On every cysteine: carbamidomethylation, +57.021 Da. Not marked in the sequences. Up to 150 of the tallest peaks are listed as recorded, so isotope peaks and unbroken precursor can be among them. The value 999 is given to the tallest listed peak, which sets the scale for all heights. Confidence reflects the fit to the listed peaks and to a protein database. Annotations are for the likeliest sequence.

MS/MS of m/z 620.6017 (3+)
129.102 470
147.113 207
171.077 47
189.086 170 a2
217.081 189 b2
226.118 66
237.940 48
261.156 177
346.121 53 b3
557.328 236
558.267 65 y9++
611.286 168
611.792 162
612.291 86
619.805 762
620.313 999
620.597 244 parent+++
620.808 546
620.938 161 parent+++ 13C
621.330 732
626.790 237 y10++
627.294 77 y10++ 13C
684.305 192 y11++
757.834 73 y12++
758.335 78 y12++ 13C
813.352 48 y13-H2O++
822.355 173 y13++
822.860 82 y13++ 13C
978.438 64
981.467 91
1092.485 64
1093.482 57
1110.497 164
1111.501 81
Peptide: SEEFDHENNSQDRPR
Chance of being right: 90%
Elemental formula: C74H110N26O31
Precursor mass error: +0.1 ppm
Cleavages seen: 5 of 14
Measured neutral mass: 1858.783 Da

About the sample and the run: Sample: Nasonia vitripennis. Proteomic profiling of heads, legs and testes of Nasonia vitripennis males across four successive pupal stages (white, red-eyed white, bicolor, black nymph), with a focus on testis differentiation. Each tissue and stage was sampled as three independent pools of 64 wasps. For digestion, trypsin was used. Tandem mass spectra were obtained on Q Exactive HF.